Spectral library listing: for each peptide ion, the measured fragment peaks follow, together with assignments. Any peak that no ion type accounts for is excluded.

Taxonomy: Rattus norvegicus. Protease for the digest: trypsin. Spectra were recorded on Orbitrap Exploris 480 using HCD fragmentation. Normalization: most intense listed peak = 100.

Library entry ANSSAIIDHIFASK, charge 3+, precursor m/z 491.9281
110.071   17.2 immonium H
120.081   21.9 immonium F
169.060   16.2 b2-NH3
186.087   18.9 b2
366.179   21.2 int(IDH)
452.246   36.9 y4
522.297   30.3 y9++
565.340   25.0 y5
702.393   19.3 y6
817.424   69.3 y7
930.502   100.0 y8
1043.589   23.8 y9
Certainty: confident

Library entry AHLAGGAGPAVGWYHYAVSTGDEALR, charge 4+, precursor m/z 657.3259
110.071   13.3 immonium H
136.075   4.2 immonium Y
141.102   4.3 int(PA-CO)
159.092   6.2 immonium W
169.097   5.5 int(PA)
175.120   6.7 y1
201.087   3.8 int(EA)
209.103   19.3 b2
226.119   3.6 int(AGP)
244.108   3.9 int(GW)
273.135   5.0 int(YH-CO)
301.130   10.3 int(YH)
322.188   15.4 b3
359.241   9.8 y3
366.693   10.3 b9++
393.226   7.9 b4
402.213   4.0 b10++
450.242   4.1 b5
464.194   3.5 int(YHY)
488.285   18.0 y4
507.268   14.8 b6
544.231   8.6 int(GWYH)
550.309   6.3 a7
564.287   3.5 b13-H2O++
578.305   16.4 b7
603.310   11.1 y5
607.331   7.3 a8
617.310   3.5 b8-H2O
635.326   100.0 b8
659.824   16.0 y12++
660.329   45.0 y6
723.360   4.0 b15++
741.356   4.2 y13++
761.378   19.0 y7
775.420   5.6 a10
803.415   36.8 b10
804.893   4.3 b16++
834.395   3.7 y14++
840.409   7.4 b17++
848.410   44.3 y8
862.905   22.2 y15++
912.439   17.6 y16++
947.480   20.7 y9
947.963   10.8 y17++
948.469   21.5 y17++ isotope
1018.516   39.1 y10
1181.579   35.8 y11
1318.633   11.2 y12
1481.697   3.7 y13
Certainty: confident

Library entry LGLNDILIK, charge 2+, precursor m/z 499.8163
130.086   4.9 y1-NH3
143.118   11.2 a2
147.113   13.1 y1
171.112   11.3 b2
230.077   5.4 int(ND)
260.197   8.9 y2
343.161   21.7 int(LND)
373.279   17.5 y3
400.183   14.2 int(GLND)
485.271   6.6 a5
486.366   12.3 y4
496.242   8.5 b5-NH3
513.265   19.1 b5
601.393   13.6 y5
609.326   8.0 b6-NH3
626.350   19.5 b6
715.436   57.5 y6
739.442   3.9 b7
828.521   25.0 y7
885.543   100.0 y8
Certainty: confident